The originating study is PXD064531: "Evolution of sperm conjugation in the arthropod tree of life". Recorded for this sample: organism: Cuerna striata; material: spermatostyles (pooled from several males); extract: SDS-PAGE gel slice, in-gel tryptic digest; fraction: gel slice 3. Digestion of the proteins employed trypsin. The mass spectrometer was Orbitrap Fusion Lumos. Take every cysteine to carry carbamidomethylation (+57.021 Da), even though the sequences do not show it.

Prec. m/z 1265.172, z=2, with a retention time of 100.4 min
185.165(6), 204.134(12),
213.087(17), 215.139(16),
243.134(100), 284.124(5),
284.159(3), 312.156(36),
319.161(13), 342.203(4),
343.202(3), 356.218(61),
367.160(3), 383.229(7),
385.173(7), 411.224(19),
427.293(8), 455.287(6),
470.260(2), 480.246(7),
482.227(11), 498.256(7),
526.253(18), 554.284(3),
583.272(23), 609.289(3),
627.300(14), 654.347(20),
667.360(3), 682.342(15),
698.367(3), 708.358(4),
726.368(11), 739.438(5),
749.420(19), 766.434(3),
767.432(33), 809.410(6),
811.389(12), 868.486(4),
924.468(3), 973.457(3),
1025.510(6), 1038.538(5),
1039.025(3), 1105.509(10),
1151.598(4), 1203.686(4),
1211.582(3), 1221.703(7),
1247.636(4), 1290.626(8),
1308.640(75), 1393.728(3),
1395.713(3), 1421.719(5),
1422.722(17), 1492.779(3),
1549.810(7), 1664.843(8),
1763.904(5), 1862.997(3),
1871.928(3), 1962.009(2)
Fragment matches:
ion	m/z
y(2)	204.13
y(3)	319.16
y(4)	482.23
y(5)	583.27
y(6)	682.34
y(7)	811.39
y(8)	924.47
y(9)	1025.51
y(11)	1211.58
y(12)	1308.64
y(13)	1421.72
y(14)	1549.81
y(15)	1664.84
y(16)	1763.90
b(2)	243.13
b(3)	356.22
b(4)	455.29
b(6)	667.36
b(7)	766.43
b(11)	1221.70
y(12)-H2O	1290.63
b(11)-H2O	1203.69
a(2)	215.14
a(4)	427.29
int PD	213.09
int PGE	284.12
int VPD	312.16
int ELV	342.20
int PGET	385.17
int VPDV	411.22
int PGETI	498.26
int PDVVD	526.25
int PGETIE	627.30
int PDVVDK	654.35
Rank 1: LELVPDVVDKLPGETIEVTYDGK 99%
Modified residues: none | Elemental formula: C114H185N25O39 | Calculated monoisotopic mass: 2528.3262 Da | Bonds covered: 18 of 22 | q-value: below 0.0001 | Observed mass: 2528.329 Da